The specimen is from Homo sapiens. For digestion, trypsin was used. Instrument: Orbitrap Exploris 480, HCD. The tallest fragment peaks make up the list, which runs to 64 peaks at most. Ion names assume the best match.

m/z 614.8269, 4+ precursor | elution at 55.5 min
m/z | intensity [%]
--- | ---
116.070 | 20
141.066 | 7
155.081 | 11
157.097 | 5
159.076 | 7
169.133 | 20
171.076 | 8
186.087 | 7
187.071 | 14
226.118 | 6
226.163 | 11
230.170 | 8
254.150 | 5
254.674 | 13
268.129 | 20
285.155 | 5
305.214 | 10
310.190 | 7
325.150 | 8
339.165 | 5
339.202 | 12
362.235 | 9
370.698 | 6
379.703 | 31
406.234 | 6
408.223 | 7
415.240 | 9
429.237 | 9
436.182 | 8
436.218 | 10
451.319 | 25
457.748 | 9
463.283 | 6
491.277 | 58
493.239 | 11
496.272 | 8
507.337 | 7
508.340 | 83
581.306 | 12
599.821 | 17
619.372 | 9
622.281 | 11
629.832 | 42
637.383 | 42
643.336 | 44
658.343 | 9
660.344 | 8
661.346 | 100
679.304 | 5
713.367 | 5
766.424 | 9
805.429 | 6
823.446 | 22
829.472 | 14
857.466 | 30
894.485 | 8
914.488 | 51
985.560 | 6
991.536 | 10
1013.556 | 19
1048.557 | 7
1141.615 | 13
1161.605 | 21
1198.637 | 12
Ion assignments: y(1) +K[+304.2071] (451.32) | y(1) 2+ (226.16) | y(2) +G (508.34) | y(2) 2+ (254.67) | y(3) +E (637.38) | y(4) +E (766.42) | y(5) +G (823.45) | y(6) +A (894.49) | y(7) +P (991.54) | y(7) 2+ (496.27) | y(8) +G (1048.56) | y(9) +P[+15.9949] (1161.61) | y(9) 2+ (581.31) | y(10) 2+ +P (629.83) | y(11) 2+ +G (658.34) | b(1) +[+304.2071]-G (362.24) | b(2) +E (491.28) | b(4) +P[+15.9949]G (661.35) | b(6) +PV (857.47) | b(7) +G (914.49) | b(8) +V (1013.56) | b(9) +Q (1141.62) | b(10) +G (1198.64) | y(3)-H2O (619.37) | y(3)-H2O 2+ (310.19) | y(5)-H2O (805.43) | y(12)-H2O 2+ (713.37) | b(4)-H2O (643.34) | a(2) (463.28) | a(6) (829.47) | a(8) (985.56) | int GP (155.08) | int VG (157.10) | int GE-CO (159.08) | int P[+15.9949]G (171.08) | int QG (186.09) | int GE (187.07) | int GPA (226.12) | int GPV (254.15) | int P[+15.9949]GP (268.13) | int GVQ (285.16) | int GPP[+15.9949]G (325.15) | int P[+15.9949]GPA (339.17) | int PP[+15.9949]GPA (436.22) | int PP[+15.9949]GPAG (493.24) | whole tag (305.21)
Best candidate: [+304.2071]-GEP[+15.9949]GPVGVQGPP[+15.9949]GPAGEEGK[+304.2071], 75%; something else, 25%
Observed mass: 2455.278 Da